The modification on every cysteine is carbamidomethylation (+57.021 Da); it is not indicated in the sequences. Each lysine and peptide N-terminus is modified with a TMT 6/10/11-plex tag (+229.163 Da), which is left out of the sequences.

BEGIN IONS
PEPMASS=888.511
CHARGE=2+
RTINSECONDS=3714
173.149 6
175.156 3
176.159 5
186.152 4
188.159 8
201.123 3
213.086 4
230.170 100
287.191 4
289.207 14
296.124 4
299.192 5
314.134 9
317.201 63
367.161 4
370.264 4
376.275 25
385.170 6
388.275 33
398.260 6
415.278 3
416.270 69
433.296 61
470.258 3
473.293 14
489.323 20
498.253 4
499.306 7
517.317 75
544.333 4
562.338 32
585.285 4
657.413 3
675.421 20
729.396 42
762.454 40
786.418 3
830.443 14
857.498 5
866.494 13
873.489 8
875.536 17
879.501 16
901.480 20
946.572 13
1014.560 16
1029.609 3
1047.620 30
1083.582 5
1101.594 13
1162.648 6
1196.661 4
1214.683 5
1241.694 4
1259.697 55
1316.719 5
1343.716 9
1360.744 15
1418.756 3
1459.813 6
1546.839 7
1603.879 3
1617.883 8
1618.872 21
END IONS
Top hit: SVTPDTALSLEGK - 99%
PTMs: only the fixed ones
Monoisotopic mass: 1775.0082 Da
Bonds covered: 12 of 12
Annotation: int VT 201.123 | int PD 213.086 | intact tag 230.170 | a1+ 289.207 | int TPD-H2O 296.124 | int TPD 314.134 | b1+ 317.201 | y1+ 376.275 | int PDTA 385.170 | a2+ 388.275 | b2-H2O+ 398.260 | b2+ 416.270 | y2+ 433.296 | a3+ 489.323 | int PDTAL 498.253 | b3-H2O+ 499.306 | b3+ 517.317 | y3+ 562.338 | int PDTALS 585.285 | y4-H2O+ 657.413 | y4+ 675.421 | b5+ 729.396 | y5+ 762.454 | b6+ 830.443 | a7+ 873.489 | y6+ 875.536 | prec-H2O++ 879.501 | b7+ 901.480 | y7+ 946.572 | b8+ 1014.560 | y8-H2O+ 1029.609 | y8+ 1047.620 | b9-H2O+ 1083.582 | b9+ 1101.594 | y9+ 1162.648 | b10-H2O+ 1196.661 | b10+ 1214.683 | y10-H2O+ 1241.694 | y10+ 1259.697 | b11+ 1343.716 | y11+ 1360.744 | y12+ 1459.813

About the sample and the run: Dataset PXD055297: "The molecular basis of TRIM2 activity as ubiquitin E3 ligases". The study covers Homo sapiens and Mus musculus. Conditions of this sample: method: TMT isobaric labelling, high pH reversed-phase fractionation, nanoLC-MS/MS DDA; fraction: fraction 11. The protein sample was treated with trypsin for digestion. The technique used to fragment the peptides was HCD.